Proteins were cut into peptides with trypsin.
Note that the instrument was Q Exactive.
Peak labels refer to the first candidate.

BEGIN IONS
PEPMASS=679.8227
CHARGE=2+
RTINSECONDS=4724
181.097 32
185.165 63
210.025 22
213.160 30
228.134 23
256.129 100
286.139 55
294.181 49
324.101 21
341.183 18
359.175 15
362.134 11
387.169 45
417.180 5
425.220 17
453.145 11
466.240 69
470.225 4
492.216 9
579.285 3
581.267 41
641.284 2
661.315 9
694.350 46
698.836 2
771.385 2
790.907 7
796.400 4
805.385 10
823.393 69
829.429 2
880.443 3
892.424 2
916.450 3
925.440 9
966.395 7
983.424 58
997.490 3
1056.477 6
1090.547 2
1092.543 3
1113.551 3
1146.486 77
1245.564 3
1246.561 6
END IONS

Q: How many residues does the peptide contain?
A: Peptide length = 11 residues.

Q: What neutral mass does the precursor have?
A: Result 1357.631 Da; calc: (m/z − 1.00728) × 2.

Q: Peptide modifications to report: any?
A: Yes. Modification list: carbamidomethylation on C4.

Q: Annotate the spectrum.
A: y4 466.240; y5 581.267; y6 694.350; y7 823.393; y8 983.424; y8++ 492.216; y9 1146.486; y10 1245.564; b2 213.160; y7-H2O 805.385; y8-NH3 966.395; a2 185.165; YC[Carbamidomethyl] internal 324.101; YC[Carbamidomethyl]E internal 453.145

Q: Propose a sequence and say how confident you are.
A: LVYC[Carbamidomethyl]EIDSFGR
Match confidence: firm, 99%

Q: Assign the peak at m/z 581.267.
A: The signal at m/z 581.267 is annotated y5: the last 5 residues (DSFGR), charge 1+.

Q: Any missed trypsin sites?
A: The peptide contains none.